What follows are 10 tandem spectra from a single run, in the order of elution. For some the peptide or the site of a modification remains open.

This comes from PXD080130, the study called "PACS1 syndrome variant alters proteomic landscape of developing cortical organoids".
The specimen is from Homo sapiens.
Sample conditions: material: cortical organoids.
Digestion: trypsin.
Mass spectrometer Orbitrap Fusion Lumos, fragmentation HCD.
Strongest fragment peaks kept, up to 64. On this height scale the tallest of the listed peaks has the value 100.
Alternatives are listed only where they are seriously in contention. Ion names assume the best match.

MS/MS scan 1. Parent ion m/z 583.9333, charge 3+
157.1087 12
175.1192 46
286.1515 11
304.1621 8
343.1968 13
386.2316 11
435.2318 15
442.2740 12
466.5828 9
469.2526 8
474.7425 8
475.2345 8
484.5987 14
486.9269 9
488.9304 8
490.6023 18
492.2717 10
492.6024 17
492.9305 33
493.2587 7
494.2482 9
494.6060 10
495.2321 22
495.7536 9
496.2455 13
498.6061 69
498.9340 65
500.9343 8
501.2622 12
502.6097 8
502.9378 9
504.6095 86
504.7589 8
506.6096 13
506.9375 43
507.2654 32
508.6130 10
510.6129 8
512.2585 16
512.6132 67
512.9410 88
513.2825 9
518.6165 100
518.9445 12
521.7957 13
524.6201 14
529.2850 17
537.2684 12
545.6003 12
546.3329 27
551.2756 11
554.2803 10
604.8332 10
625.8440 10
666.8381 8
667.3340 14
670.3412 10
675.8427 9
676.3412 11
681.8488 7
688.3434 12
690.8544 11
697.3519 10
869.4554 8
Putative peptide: unknown

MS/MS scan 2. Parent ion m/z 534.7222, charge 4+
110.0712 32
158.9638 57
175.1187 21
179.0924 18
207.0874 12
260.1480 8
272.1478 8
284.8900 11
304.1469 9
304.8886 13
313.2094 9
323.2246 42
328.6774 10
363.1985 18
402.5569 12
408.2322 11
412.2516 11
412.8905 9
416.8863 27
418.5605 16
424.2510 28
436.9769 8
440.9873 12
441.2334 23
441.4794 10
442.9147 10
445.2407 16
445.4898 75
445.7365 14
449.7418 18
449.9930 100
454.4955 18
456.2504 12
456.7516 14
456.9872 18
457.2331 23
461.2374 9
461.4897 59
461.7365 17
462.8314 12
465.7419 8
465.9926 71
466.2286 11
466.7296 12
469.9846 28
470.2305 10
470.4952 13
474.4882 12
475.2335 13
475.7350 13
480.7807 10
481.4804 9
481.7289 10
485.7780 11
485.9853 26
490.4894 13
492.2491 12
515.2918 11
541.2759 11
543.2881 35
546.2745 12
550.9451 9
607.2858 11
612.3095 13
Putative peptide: no confident match

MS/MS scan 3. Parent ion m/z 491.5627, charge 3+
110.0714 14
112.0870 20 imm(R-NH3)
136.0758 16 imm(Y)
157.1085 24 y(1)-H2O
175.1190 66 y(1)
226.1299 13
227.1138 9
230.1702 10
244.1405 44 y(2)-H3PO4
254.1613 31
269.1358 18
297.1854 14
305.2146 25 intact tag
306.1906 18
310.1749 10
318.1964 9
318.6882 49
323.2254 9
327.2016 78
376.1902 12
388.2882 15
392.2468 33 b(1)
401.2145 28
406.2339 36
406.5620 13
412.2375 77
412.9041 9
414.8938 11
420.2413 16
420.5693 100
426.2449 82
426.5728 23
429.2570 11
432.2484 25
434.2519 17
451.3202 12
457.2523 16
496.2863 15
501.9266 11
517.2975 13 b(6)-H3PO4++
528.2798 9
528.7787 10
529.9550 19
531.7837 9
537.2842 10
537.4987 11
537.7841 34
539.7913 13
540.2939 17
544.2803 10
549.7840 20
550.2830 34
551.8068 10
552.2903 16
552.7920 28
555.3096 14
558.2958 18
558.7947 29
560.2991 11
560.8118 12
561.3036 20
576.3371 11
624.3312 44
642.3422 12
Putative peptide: [TMTpro]-SPS[Phospho]RYRS[Phospho]R
Estimated confidence: unlikely, 25%
Lower-ranked matches: [TMTpro]-SPSRY[Phospho]RS[Phospho]R [unlikely, 20%]; another sequence or form [possible, 55%]
These differ only in where the modification sits.

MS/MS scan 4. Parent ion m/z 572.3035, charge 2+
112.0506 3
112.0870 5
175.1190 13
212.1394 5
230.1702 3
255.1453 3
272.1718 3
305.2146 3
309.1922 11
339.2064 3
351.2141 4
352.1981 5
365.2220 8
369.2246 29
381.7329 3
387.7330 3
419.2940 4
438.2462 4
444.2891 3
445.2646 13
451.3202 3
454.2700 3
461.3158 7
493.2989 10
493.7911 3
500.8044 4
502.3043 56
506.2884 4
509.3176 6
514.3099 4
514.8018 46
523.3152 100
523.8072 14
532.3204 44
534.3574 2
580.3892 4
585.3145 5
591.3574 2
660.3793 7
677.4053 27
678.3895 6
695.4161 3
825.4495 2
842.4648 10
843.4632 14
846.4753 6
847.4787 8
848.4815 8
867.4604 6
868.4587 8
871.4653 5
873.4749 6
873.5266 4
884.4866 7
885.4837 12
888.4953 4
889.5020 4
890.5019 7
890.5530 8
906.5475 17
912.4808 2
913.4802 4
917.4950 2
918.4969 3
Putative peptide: unidentified

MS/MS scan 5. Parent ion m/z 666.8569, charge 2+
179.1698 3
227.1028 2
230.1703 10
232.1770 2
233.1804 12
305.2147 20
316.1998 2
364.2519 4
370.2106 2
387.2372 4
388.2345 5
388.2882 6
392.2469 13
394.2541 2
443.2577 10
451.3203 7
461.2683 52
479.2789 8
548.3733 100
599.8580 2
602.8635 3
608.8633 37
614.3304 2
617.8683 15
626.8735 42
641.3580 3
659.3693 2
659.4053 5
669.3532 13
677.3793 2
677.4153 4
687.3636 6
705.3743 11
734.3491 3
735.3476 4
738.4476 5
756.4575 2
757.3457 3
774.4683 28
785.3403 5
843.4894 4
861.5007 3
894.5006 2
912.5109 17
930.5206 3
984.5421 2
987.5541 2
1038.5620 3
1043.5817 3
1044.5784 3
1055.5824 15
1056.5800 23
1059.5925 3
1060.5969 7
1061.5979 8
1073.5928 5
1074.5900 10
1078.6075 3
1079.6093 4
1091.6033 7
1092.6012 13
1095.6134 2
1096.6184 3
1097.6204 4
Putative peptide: unassigned

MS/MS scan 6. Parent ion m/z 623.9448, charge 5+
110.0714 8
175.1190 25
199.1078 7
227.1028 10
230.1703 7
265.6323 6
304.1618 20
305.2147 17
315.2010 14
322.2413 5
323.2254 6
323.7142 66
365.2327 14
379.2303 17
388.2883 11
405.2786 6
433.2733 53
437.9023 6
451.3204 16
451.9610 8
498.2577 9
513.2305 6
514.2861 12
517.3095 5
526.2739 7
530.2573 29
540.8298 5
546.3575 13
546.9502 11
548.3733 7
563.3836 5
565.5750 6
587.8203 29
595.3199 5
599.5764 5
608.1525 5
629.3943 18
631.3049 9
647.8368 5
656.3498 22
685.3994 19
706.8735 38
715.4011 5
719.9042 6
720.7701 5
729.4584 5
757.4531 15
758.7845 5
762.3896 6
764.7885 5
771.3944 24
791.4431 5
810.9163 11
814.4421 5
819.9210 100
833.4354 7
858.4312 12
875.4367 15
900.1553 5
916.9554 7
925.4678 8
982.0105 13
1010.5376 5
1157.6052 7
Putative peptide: no reliable match

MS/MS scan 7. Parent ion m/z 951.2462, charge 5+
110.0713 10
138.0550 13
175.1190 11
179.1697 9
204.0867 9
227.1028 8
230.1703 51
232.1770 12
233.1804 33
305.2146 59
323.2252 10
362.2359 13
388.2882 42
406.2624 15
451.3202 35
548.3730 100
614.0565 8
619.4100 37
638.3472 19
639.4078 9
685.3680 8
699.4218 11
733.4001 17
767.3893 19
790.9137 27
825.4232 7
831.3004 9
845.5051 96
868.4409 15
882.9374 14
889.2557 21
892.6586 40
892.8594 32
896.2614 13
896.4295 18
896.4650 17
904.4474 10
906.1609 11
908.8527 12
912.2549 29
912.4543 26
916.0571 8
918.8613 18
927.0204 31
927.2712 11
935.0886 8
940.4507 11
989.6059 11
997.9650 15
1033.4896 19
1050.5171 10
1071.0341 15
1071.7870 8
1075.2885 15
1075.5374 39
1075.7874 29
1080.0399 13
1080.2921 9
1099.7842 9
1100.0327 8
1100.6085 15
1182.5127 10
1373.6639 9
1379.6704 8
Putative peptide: no confident match

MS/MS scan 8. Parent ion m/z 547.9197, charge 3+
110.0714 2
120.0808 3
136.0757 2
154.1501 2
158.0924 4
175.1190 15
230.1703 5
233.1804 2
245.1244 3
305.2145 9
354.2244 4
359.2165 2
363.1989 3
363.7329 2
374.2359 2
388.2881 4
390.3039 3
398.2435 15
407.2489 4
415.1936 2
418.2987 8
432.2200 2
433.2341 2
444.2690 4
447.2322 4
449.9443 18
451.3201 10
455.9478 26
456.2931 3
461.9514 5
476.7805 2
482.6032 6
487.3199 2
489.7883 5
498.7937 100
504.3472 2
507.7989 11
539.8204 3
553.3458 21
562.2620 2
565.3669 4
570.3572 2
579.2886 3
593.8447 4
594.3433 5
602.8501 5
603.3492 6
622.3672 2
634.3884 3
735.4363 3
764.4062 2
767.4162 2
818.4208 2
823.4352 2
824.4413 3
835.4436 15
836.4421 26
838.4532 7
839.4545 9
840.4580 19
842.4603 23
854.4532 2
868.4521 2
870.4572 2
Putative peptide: not identified

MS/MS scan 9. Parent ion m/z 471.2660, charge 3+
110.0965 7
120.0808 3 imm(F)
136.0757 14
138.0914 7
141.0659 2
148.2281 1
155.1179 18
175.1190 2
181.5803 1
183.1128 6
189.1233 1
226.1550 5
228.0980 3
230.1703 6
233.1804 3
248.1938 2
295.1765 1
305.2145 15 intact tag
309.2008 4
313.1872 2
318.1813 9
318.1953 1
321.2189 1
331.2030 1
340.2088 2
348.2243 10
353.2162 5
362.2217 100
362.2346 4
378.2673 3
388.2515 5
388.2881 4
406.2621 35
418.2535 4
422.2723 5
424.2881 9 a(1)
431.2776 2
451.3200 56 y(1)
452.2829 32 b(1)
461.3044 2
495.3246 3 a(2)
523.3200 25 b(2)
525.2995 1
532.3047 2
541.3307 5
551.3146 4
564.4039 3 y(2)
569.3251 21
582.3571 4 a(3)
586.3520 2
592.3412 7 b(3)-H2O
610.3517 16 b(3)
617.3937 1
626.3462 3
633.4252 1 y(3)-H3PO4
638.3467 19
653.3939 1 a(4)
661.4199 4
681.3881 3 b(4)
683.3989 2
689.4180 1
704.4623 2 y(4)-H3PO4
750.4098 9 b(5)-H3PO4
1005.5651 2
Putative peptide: [TMTpro]-FASAS[Phospho]IK[TMTpro]
Estimated confidence: probable, 90%
Lower-ranked matches: [TMTpro]-FASAS[Phospho]LK[TMTpro] [unlikely, 5%]
The I/L forms fit the peaks equally well.
Monoisotopic mass: 1410.7769 Da; Share of listed intensity explained: 35%; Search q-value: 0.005

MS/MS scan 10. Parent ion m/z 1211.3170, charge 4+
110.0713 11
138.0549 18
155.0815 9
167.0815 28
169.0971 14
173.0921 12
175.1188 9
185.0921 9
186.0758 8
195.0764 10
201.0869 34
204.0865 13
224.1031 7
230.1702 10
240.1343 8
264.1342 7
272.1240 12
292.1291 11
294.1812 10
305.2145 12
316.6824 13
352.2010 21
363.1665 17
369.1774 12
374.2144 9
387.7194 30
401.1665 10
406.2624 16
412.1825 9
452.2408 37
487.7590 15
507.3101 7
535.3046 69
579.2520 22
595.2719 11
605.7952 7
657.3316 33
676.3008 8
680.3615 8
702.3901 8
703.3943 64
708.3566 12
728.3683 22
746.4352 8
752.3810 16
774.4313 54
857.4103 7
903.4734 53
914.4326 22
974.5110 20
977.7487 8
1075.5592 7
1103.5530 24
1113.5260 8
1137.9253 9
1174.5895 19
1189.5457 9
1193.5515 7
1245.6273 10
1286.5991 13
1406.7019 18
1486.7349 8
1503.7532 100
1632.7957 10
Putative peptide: no confident match